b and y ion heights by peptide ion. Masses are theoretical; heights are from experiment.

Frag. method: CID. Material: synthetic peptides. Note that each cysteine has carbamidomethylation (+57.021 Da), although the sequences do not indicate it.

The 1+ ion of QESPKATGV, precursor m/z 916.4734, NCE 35
345.140 (2) <b3>, 442.193 (4) <b4>
475.287 (5) <y5>, 570.288 (23) <b5>
572.340 (93) <y6>, 641.325 (75) <b6>
659.372 (39) <y7>, 742.373 (100) <b7>
788.415 (4) <y8>, 799.394 (53) <b8>

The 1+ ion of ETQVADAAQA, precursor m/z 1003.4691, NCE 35
529.262 (4) <b5>, 546.252 (6) <y6>
644.289 (6) <b6>, 645.320 (6) <y7>
715.326 (36) <b7>, 773.379 (2) <y8>
786.363 (100) <b8>, 874.427 (3) <y9>
914.421 (76) <b9>

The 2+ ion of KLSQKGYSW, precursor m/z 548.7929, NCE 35
205.097 (23) <y1>, 242.186 (13) <b2>
292.129 (45) <y2>, 293.190 (7) <b5²⁺>
329.218 (4) <b3>, 403.232 (3) <b7²⁺>
446.748 (15) <b8²⁺>, 455.193 (1) <y3>
457.277 (6) <b4>, 484.745 (2) <y8²⁺>
512.214 (4) <y4>, 585.372 (28) <b5>
640.309 (19) <y5>, 642.393 (5) <b6>
768.367 (7) <y6>, 805.457 (42) <b7>
855.400 (100) <y7>, 892.489 (29) <b8>
968.484 (65) <y8>

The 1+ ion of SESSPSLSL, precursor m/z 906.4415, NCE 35
391.146 (2) <b4>, 419.250 (6) <y4>
488.199 (2) <b5>, 516.303 (100) <y5>
575.231 (4) <b6>, 603.335 (15) <y6>
688.315 (39) <b7>, 690.367 (16) <y7>
775.347 (31) <b8>

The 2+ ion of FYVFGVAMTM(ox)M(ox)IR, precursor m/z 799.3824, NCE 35
288.203 (5) <y2>, 311.139 (19) <b2>
407.685 (1) <y6²⁺>, 410.207 (17) <b3>
435.238 (11) <y3>, 443.203 (4) <y7²⁺>
492.737 (1) <y8²⁺>, 521.248 (4) <y9²⁺>
557.276 (7) <b4>, 582.274 (18) <y4>
594.782 (28) <y10²⁺>, 614.297 (11) <b5>
644.317 (34) <y11²⁺>, 683.321 (29) <y5>
713.366 (58) <b6>, 725.848 (5) <y12²⁺>
784.403 (35) <b7>, 814.362 (39) <y6>
885.399 (100) <y7>, 915.443 (15) <b8>
984.468 (16) <y8>, 1016.491 (8) <b9>
1041.489 (43) <y9>, 1163.526 (7) <b10>
1188.557 (31) <y10>, 1287.626 (6) <y11>
1310.562 (6) <b11>, 1423.646 (19) <b12>

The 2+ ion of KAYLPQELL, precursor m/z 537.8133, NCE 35
200.139 (1) <b2>, 245.186 (10) <y2>
363.203 (10) <b3>, 374.229 (5) <y3>
415.724 (30) <b7²⁺>, 472.266 (96) <b8²⁺>
476.287 (100) <b4>, 502.287 (4) <y4>
573.340 (3) <b5>, 599.340 (84) <y5>
701.398 (9) <b6>, 712.424 (11) <y6>
830.441 (47) <b7>, 875.487 (2) <y7>
943.525 (32) <b8>

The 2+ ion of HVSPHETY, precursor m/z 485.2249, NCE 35
182.081 (12) <y1>, 237.135 (31) <b2>
279.643 (18) <b5²⁺>, 283.129 (24) <y2>
324.167 (4) <b3>, 344.164 (55) <b6²⁺>
394.688 (100) <b7²⁺>, 412.171 (5) <y3>
421.219 (5) <b4>, 549.230 (14) <y4>
558.278 (20) <b5>, 646.283 (6) <y5>
687.321 (31) <b6>, 733.315 (35) <y6>
788.369 (2) <b7>, 832.384 (6) <y7>

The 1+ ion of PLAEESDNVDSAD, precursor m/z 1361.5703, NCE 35
411.224 (5) <b4>, 540.266 (14) <b5>
627.298 (10) <b6>, 742.325 (44) <b7>
822.311 (4) <y8>, 856.368 (21) <b8>
951.354 (4) <y9>, 955.437 (85) <b9>
1070.464 (100) <b10>, 1080.396 (5) <y10>
1151.433 (7) <y11>, 1157.496 (27) <b11>
1228.533 (55) <b12>, 1264.518 (1) <y12>

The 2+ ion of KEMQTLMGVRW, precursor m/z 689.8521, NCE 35
205.097 (8) <y1>, 258.145 (6) <b2>
324.668 (1) <y5²⁺>, 361.198 (31) <y2>
389.185 (9) <b3>, 431.712 (3) <b7²⁺>
460.267 (11) <y3>, 495.763 (3) <y8²⁺>
509.757 (2) <b9²⁺>, 517.288 (66) <y4>
561.283 (6) <y9²⁺>, 587.807 (100) <b10²⁺>
618.292 (9) <b5>, 625.805 (2) <y10²⁺>
648.329 (62) <y5>, 731.376 (15) <b6>
761.413 (42) <y6>, 862.460 (79) <y7>
919.438 (3) <b8>, 990.519 (39) <y8>
1018.506 (21) <b9>, 1121.559 (62) <y9>
1174.607 (5) <b10>, 1250.602 (53) <y10>

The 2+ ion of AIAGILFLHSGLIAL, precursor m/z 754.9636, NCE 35
313.187 (1) <b4>, 316.223 (2) <y3>
426.271 (4) <b5>, 539.355 (6) <b6>
540.814 (5) <b11²⁺>, 573.361 (2) <y6>
597.356 (45) <b12²⁺>, 598.874 (1) <y11²⁺>
653.898 (80) <b13²⁺>, 662.903 (2) <y13²⁺>
686.424 (4) <b7>, 689.416 (100) <b14²⁺>
710.420 (7) <y7>, 799.508 (5) <b8>
823.504 (4) <y8>, 936.567 (4) <b9>
970.572 (9) <y9>, 1023.599 (2) <b10>
1080.620 (7) <b11>, 1083.656 (7) <y10>
1193.704 (33) <b12>, 1306.788 (14) <b13>
1377.825 (1) <b14>

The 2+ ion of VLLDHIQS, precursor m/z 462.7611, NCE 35
213.160 (38) <b2>, 234.108 (5) <y2>
326.244 (5) <b3>, 347.193 (3) <y3>
356.685 (3) <y6²⁺>, 410.240 (85) <b7²⁺>
413.227 (3) <y7²⁺>, 441.271 (5) <b4>
484.251 (3) <y4>, 578.330 (2) <b5>
599.278 (12) <y5>, 691.414 (11) <b6>
712.362 (100) <y6>, 819.472 (17) <b7>
825.446 (4) <y7>

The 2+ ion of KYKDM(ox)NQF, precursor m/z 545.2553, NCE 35
166.086 (3) <y1>, 292.166 (32) <b2>
294.145 (12) <y2>, 398.687 (21) <b6²⁺>
399.676 (6) <y6²⁺>, 408.188 (12) <y3>
420.261 (29) <b3>, 462.716 (100) <b7²⁺>
481.208 (6) <y7²⁺>, 535.287 (62) <b4>
555.223 (32) <y4>, 670.250 (15) <y5>
682.323 (15) <b5>, 796.366 (29) <b6>
798.345 (41) <y6>, 924.424 (9) <b7>
961.408 (88) <y7>

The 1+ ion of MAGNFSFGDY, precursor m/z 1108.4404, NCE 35
374.149 (2) <b4>, 501.198 (6) <y4>
521.218 (15) <b5>, 588.230 (10) <y5>
608.250 (10) <b6>, 735.298 (19) <y6>
755.318 (24) <b7>, 812.340 (9) <b8>
849.341 (4) <y7>, 906.363 (22) <y8>
927.367 (100) <b9>, 977.400 (5) <y9>